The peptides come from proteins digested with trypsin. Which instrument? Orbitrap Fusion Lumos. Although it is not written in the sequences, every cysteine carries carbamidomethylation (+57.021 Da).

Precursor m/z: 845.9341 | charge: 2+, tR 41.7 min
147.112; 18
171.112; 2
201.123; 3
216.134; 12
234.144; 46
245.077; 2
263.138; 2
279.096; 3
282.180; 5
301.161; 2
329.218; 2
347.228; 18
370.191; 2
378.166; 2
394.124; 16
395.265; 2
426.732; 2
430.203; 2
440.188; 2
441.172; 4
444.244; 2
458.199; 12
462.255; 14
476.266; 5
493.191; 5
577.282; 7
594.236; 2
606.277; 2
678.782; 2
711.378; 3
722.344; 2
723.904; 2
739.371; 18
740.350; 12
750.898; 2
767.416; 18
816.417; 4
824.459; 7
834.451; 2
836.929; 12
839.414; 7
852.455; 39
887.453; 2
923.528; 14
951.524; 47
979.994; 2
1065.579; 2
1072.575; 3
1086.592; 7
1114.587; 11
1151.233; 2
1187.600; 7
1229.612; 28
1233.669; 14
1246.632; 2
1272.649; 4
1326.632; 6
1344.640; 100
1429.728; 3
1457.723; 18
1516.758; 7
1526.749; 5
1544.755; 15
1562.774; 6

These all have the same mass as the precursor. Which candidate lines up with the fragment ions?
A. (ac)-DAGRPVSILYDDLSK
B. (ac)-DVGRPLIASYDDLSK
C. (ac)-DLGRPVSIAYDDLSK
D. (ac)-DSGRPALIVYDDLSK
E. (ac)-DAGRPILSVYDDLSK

Option D, (ac)-DSGRPALIVYDDLSK. The counts of b and y ions that match are 14 for A, 14 for B, 14 for C, 24 for D and 17 for E.

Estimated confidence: probable, 85%
Identified fragments:
y1: 147.112
internal LS: 201.123
y2-H2O: 216.134
y2: 234.144
b2: 245.077
internal VY: 263.138
internal YD: 279.096
internal PAL: 282.180
internal SGR: 301.161
y3-H2O: 329.218
y3: 347.228
b7(2+): 370.191
internal VYD: 378.166
internal YDD: 394.124
internal PALI: 395.265
b8(2+): 426.732
a4: 430.203
b4-H2O: 440.188
b4-NH3: 441.172
y4-H2O: 444.244
b4: 458.199
y4: 462.255
b9(2+): 476.266
internal VYDD: 493.191
y5: 577.282
a7: 711.378
b7-NH3: 722.344
y13(2+): 723.904
b7: 739.371
y6: 740.350
y14(2+): 767.416
a8: 824.459
b8-H2O: 834.451
prec-H2O(2+): 836.929
y7: 839.414
b8: 852.455
a9: 923.528
b9: 951.524
y9: 1065.579
a10: 1086.592
b10: 1114.587
b11: 1229.612
y11: 1233.669
b12-H2O: 1326.632
b12: 1344.640
a13: 1429.728
b13: 1457.723
a14: 1516.758
b14-H2O: 1526.749
b14: 1544.755